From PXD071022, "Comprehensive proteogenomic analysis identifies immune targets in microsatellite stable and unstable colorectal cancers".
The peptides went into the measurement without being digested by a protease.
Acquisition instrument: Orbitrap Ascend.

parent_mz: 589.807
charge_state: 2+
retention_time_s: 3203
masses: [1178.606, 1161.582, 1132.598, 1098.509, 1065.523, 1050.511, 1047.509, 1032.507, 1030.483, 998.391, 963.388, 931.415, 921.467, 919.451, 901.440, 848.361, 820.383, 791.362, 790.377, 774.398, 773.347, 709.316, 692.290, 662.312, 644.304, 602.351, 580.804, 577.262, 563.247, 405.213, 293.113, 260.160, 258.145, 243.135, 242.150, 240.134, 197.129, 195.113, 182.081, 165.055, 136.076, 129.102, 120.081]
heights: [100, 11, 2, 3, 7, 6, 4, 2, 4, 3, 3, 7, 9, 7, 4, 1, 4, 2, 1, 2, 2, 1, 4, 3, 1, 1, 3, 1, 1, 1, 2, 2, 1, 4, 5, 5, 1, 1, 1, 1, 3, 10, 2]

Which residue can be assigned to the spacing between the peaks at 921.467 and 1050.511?
The gap comes to 129.044. The residue that fits is glutamate (E), residue mass 129.043.

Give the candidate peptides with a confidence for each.
1. KEFGDDKVQL - 99%

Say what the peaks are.
precursor (1178.606), y8 (921.467), b8 (919.451), y9 (1050.511), y2-H2O (242.150), b2-H2O (240.134), b9 (1047.509), b8-H2O (901.440), b6 (692.290), b7 (820.383), b9-NH3 (1030.483), y2-NH3 (243.135), precursor-H2O 2+ (580.804), y7 (774.398), y2 (260.160), F immonium (120.081), y9-H2O (1032.507), b5 (577.262), b2 (258.145), y5 (602.351), b3 (405.213)

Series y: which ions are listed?
y2, y5, y7, y8 and y9.

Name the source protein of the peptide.
Inhibitor of growth protein 4 (ING4, Q9UNL4), residues 76 to 85.

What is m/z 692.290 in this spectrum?
m/z 692.290: b6, the first 6 residues (KEFGDD), charge 1+.